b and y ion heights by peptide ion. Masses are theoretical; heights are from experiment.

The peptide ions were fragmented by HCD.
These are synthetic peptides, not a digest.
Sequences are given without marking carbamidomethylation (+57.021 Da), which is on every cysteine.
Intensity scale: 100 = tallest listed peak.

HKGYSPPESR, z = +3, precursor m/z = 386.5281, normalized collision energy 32
175.119 <7> (y1),
244.627 <8> (y4^2),
262.151 <34> (y2),
266.161 <9> (b2),
287.143 <1> (b5^2),
293.153 <21> (y5^2),
323.183 <2> (b3),
335.669 <7> (b6^2),
336.669 <1> (y6^2),
384.195 <1> (b7^2),
391.194 <11> (y3),
418.201 <3> (y7^2),
448.717 <1> (b8^2),
486.246 <2> (b4),
488.246 <100> (y4),
573.278 <10> (b5),
585.299 <19> (y5),
670.331 <1> (b6),
672.331 <1> (y6)

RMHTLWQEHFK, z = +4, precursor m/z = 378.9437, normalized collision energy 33
147.113 <55> (y1),
213.108 <62> (b3^2),
216.124 <19> (y3^2),
263.631 <38> (b4^2),
275.811 <1> (b6^3),
288.149 <100> (b2),
294.181 <71> (y2),
320.173 <10> (b5^2),
407.198 <17> (b9^3),
409.209 <1> (y9^3),
413.213 <20> (b6^2),
425.208 <100> (b3),
431.240 <49> (y3),
437.714 <8> (y6^2),
456.221 <6> (b10^3),
477.242 <10> (b7^2),
494.256 <2> (y7^2),
526.255 <29> (b4),
541.764 <4> (b8^2),
560.283 <25> (y4),
610.293 <2> (b9^2),
639.340 <42> (b5),
688.341 <23> (y5),
825.419 <7> (b6),
874.421 <23> (y6)

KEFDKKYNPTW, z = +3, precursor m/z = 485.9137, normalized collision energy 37
205.097 <100> (y1),
258.145 <15> (b2),
306.145 <22> (y2),
403.198 <10> (y3),
405.213 <9> (b3),
470.250 <8> (b7^2),
520.240 <27> (b4),
527.272 <24> (b8^2),
575.798 <7> (b9^2),
626.322 <5> (b10^2),
648.335 <18> (b5),
776.430 <9> (b6),
939.493 <11> (b7),
1053.536 <11> (b8)

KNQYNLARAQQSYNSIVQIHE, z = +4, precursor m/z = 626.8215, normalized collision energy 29
148.060 <7> (y1),
243.145 <2> (b2),
263.635 <1> (y4^2),
285.119 <41> (y2),
313.169 <9> (y5^2),
324.659 <3> (b5^2),
369.711 <2> (y6^2),
371.204 <2> (b3),
381.201 <3> (b6^2),
398.203 <19> (y3),
416.719 <3> (b7^2),
439.234 <4> (b11^3),
468.244 <7> (b12^3),
470.248 <1> (y8^2),
494.770 <3> (b8^2),
526.262 <20> (y4),
530.288 <3> (b9^2),
534.267 <2> (b4),
560.613 <2> (b14^3),
589.624 <25> (b15^3),
594.318 <23> (b10^2),
625.330 <100> (y5),
627.318 <31> (b16^3),
648.310 <5> (b5),
658.347 <30> (b11^2),
701.863 <55> (b12^2),
738.414 <16> (y6),
761.394 <4> (b6),
783.395 <27> (b13^2),
825.446 <17> (y7),
840.416 <27> (b14^2),
883.932 <32> (b15^2),
939.489 <13> (y8),
940.474 <11> (b16^2),
1102.553 <1> (y9),
1187.628 <2> (b10)

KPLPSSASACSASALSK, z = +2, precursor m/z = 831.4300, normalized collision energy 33
147.113 <23> (y1),
226.155 <31> (b2),
234.145 <52> (y2),
339.239 <82> (b3),
347.229 <22> (y3),
418.266 <20> (y4),
613.788 <23> (y13^2),
662.314 <32> (y14^2),
663.367 <23> (y7),
981.467 <21> (y10),
1139.536 <25> (y12),
1226.568 <21> (y13),
1315.631 <21> (b14),
1323.621 <100> (y14),
1428.715 <15> (b15),
1533.758 <19> (y16)

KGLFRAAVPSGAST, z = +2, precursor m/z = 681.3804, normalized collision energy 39
120.066 <50> (y1),
186.124 <4> (b2),
207.098 <66> (y2),
278.135 <1> (y3),
299.208 <4> (b3),
335.156 <1> (y4),
372.729 <13> (b7^2),
422.188 <3> (y5),
422.264 <26> (b8^2),
446.276 <4> (b4),
470.790 <10> (b9^2),
514.306 <6> (b10^2),
519.241 <37> (y6),
542.817 <14> (b11^2),
578.335 <8> (b12^2),
602.377 <15> (b5),
618.309 <3> (y7),
621.851 <2> (b13^2),
673.414 <8> (b6),
744.452 <47> (b7),
843.520 <100> (b8),
916.485 <3> (y10),
940.573 <1> (b9),
1027.605 <6> (b10),
1063.553 <5> (y11),
1084.626 <29> (b11),
1155.663 <13> (b12),
1176.637 <2> (y12),
1233.659 <10> (y13)

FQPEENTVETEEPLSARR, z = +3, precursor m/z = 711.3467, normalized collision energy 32
175.119 <3> (y1),
276.134 <18> (b2),
350.217 <2> (y6^2),
402.257 <1> (y3),
414.738 <1> (y7^2),
529.783 <2> (y9^2),
594.304 <2> (y10^2),
643.839 <3> (y11^2),
694.362 <3> (y12^2),
699.426 <3> (y6),
751.384 <7> (y13^2),
815.905 <13> (y14^2),
828.469 <1> (y7),
880.427 <7> (y15^2),
928.953 <100> (y16^2),
979.461 <1> (b17^2),
1058.559 <1> (y9),
1187.601 <1> (y10)

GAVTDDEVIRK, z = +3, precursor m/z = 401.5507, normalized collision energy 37
129.066 <59> (b2),
147.113 <17> (y1),
228.134 <5> (b3),
258.187 <3> (y4^2),
303.214 <28> (y2),
322.708 <5> (y5^2),
329.182 <2> (b4),
380.222 <17> (y6^2),
416.298 <63> (y3),
437.735 <9> (y7^2),
488.259 <11> (y8^2),
515.366 <77> (y4),
644.409 <72> (y5),
759.436 <100> (y6),
874.463 <69> (y7),
975.511 <34> (y8)

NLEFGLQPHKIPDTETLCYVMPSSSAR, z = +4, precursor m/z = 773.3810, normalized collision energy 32
175.119 <5> (y1),
228.134 <17> (b2),
246.156 <1> (y2),
302.656 <21> (y6^2),
333.188 <1> (y3),
357.177 <11> (b3),
368.176 <4> (y7^2),
420.220 <4> (y4),
504.245 <2> (b4),
507.252 <11> (y5),
561.267 <2> (b5),
604.305 <100> (y6),
674.351 <4> (b6),
735.345 <38> (y7),
745.394 <2> (b13^2),
802.409 <3> (b7),
834.414 <13> (y8),
860.439 <2> (b15^2),
910.963 <4> (b16^2),
967.505 <7> (b17^2),
997.477 <7> (y9),
1047.520 <7> (b18^2),
1129.052 <4> (b19^2),
1157.508 <4> (y10),
1164.616 <2> (b10),
1178.586 <2> (b20^2),
1277.700 <4> (b11),
1292.632 <2> (b22^2),
1489.780 <1> (b13)